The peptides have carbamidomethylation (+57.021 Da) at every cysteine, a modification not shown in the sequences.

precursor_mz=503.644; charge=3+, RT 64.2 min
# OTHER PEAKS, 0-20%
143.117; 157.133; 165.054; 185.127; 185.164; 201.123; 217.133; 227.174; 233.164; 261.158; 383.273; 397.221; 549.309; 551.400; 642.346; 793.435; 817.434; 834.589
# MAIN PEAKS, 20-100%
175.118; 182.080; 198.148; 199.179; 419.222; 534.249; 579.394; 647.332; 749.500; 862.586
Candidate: LRIPVIGLIDSGGAK
P(correct): 0.99
Other contenders: none in contention
PTMs: none | Calculated monoisotopic mass: 1507.9086 Da | Bond coverage: 7 of 14 | Observed mass: 1507.910 Da | Stretches of unproven order: L1-I3, P4-V5, S11-K15
Fragment assignments: 419.222 y5; 534.249 y6; 647.332 y7; 817.434 y9; 383.273 b3; 579.394 b5; 749.500 b7; 862.586 b8; 201.123 y2-NH3; 551.400 a5; 834.589 a8; 199.179 int. LI-CO; 227.174 int. LI

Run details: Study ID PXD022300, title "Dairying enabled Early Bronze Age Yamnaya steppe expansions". Recorded for this sample: organism: Homo sapiens; material: dental calculus (ancient). The protease here was trypsin. What were the spectra measured on? Q Exactive HF.